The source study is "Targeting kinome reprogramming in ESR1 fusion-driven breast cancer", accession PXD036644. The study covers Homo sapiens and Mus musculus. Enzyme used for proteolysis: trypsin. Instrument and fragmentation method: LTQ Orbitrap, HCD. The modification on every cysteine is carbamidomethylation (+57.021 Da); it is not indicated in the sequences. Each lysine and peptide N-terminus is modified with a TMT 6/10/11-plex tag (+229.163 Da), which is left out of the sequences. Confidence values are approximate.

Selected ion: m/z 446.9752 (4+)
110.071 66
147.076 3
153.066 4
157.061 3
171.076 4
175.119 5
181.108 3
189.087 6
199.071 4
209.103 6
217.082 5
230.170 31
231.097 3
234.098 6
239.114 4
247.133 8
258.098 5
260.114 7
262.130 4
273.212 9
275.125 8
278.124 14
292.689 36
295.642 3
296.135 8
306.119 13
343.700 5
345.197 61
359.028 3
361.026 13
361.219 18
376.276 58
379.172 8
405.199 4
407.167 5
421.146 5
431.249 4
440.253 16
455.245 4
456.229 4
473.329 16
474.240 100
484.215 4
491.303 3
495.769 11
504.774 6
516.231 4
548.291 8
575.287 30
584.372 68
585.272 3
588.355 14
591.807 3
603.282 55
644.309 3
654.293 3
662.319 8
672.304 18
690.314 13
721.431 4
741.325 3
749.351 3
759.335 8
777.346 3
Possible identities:
1. DEESSEGTHHAK, 55%
2. DEESSDATHHAK, 45%
Another sequence also explains some of the peaks.
Identified fragments under the best match:
y1: 376.276
y3: 584.372
y3^2: 292.689
y4: 721.431
y4^2: 361.219
y6^2: 440.253
y7^2: 504.774
y8^2: 548.291
y9^2: 591.807
b1: 345.197
b2: 474.240
b3: 603.282
b4: 690.314
b5: 777.346
y6-H2O^2: 431.249
y7-H2O^2: 495.769
b2-H2O: 456.229
b3-H2O: 585.272
b4-H2O: 672.304
b5-H2O: 759.335
a3: 575.287
a4: 662.319
a5: 749.351
int. HA-CO: 181.108
int. ES-CO: 189.087
int. ES-H2O: 199.071
int. HA: 209.103
int. ES: 217.082
int. TH: 239.114
int. HH: 275.125
int. GTH-H2O: 278.124
int. GTH: 296.135
imm(H): 110.071
cleaved tag: 230.170